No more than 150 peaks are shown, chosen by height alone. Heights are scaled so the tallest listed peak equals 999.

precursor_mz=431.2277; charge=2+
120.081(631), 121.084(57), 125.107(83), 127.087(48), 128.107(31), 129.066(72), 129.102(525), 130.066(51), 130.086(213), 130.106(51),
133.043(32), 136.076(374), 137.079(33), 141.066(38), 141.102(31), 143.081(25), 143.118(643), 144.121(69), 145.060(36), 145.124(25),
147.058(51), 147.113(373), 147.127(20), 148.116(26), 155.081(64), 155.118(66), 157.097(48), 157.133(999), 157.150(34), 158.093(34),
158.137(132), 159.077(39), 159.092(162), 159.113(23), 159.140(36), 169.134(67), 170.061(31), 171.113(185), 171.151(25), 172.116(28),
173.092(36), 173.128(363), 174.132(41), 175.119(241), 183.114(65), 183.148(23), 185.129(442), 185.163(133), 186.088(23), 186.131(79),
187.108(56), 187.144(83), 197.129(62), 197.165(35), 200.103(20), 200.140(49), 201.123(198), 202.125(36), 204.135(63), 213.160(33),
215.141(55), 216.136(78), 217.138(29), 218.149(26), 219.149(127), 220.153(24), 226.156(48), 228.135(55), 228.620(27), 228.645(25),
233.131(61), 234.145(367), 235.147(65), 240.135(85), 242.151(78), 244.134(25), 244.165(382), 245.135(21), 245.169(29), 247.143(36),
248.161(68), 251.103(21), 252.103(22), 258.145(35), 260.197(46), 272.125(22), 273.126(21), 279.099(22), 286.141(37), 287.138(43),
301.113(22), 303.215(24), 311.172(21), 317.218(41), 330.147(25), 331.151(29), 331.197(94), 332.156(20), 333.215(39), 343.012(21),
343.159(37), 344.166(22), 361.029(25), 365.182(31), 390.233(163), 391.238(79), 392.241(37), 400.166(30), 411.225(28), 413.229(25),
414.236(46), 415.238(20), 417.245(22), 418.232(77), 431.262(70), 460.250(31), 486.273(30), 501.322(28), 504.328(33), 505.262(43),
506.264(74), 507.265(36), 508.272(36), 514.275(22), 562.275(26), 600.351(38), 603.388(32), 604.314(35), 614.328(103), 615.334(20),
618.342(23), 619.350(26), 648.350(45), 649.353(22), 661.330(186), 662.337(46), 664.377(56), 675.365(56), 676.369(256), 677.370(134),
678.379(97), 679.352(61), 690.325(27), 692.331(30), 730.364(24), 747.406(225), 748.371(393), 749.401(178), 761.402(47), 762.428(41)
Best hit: LSGWSSPK
Confidence: 0.99
Formula: C39H60N10O12; Share of listed intensity explained: 26%; Bonds covered: 7 of 7; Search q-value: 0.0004; Protein: Aconitate hydratase, mitochondrial (ACO2, Q8AYI3); Position in protein: 240-247; Order not fixed by the main ion series: none
Fragment ions:
| m/z | ion |
|---|---|
| 129.102 | y1-H2O |
| 130.086 | y1-NH3 |
| 130.106 | y1-H2O isotope |
| 147.113 | y1 |
| 148.116 | y1 isotope |
| 159.092 | imm(W) |
| 173.128 | a2 |
| 174.132 | a2 isotope |
| 183.114 | b2-H2O |
| 201.123 | b2 |
| 202.125 | b2 isotope |
| 226.156 | y2-H2O |
| 240.135 | b3-H2O |
| 244.165 | y2 |
| 245.169 | y2 isotope |
| 258.145 | b3 |
| 272.125 | SSP internal |
| 331.197 | y3 |
| 418.232 | y4 |
| 604.314 | y5 |
| 661.330 | y6 |
| 662.337 | y6 isotope |
| 748.371 | y7 |

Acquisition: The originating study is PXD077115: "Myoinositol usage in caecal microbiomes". The analysed material came from Gallus gallus. Conditions of this sample: material: enrichment culture cell pellet from caecal digesta; treatment: 13C-labelled myo-inositol, 1 mM; dose: 1 mM; time: 8 hour incubation; medium: anaerobic minimal medium, 39 °C. Proteins were digested with trypsin. Note that the data were acquired on Q Exactive HF with HCD fragmentation.